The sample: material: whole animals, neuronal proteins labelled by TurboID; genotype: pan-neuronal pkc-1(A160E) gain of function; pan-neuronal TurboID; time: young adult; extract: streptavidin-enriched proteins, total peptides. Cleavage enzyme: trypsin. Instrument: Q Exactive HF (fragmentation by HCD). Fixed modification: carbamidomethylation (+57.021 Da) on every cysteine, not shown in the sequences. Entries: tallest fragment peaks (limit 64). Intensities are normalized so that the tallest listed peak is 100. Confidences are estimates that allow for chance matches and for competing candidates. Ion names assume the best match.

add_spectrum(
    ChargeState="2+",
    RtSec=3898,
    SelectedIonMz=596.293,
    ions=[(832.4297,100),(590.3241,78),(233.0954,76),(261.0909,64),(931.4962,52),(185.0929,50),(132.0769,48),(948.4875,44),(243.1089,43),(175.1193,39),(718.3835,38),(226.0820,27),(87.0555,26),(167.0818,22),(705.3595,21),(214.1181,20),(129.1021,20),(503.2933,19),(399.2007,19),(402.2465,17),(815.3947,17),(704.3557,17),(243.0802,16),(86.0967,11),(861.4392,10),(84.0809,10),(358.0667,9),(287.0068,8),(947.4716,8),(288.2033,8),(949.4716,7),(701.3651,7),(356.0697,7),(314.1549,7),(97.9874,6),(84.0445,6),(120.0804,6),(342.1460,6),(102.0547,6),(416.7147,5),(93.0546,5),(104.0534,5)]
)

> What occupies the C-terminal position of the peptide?
R = arginine.

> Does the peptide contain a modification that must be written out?
No, none to report.

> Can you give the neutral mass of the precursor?
First m/z − 1.00728, then × 2: 1190.571 Da.

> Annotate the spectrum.
175.1193 y1 +R; 288.2033 y2 +L; 402.2465 y3 +N; 503.2933 y4 +T; 590.3241 y5 +S; 718.3835 y6 +Q; 832.4297 y7 +N; 416.7147 y7++; 931.4962 y8 +V; 261.0909 b2 +EM; 701.3651 y6-NH3; 815.3947 y7-NH3; 243.0802 b2-H2O; 342.1460 b3-H2O; 102.0547 a1; 233.0954 a2; 214.1181 int. VN; 243.1089 int. NQ; 84.0445 imm E-H2O; 86.0967 imm L/I; 87.0555 imm N; 104.0534 imm M

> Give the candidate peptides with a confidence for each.
EMVNQSTNLR (prob. 99%)